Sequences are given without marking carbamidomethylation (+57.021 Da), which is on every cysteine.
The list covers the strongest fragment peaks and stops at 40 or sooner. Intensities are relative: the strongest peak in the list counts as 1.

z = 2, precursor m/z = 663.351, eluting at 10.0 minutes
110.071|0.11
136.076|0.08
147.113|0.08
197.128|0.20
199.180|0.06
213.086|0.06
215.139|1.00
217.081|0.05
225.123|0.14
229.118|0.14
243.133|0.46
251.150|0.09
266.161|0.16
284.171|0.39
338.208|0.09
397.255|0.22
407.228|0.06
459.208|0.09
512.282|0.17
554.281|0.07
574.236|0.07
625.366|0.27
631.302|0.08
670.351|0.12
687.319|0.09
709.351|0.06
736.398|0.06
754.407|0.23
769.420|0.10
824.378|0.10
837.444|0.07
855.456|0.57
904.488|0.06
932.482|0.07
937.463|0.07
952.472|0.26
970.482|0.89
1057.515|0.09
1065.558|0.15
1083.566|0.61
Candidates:
#1 ELLDTELDLHK: 0.99
Chemical formula: C58H96N14O21; Theoretical neutral mass: 1324.6874 Da; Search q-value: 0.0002; Observed mass: 1324.687 Da; Residues whose order the peaks leave open: E1-L2
Matched peaks:
ion	m/z
imm H	110.071
y1	147.113
a2	215.139
internal DT	217.081
b2-H2O	225.123
internal LD	229.118
b2	243.133
internal LH	251.150
y2-H2O	266.161
y2	284.171
b3-H2O	338.208
y3	397.255
internal LDTE	459.208
y4	512.282
b5-H2O	554.281
y5	625.366
y6-H2O	736.398
y6	754.407
y7-H2O	837.444
y7	855.456
y8-H2O	952.472
y8	970.482
y9-H2O	1065.558
y9	1083.566

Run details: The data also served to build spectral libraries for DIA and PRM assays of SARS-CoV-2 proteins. The protease here was trypsin. Which instrument? Orbitrap Fusion Lumos.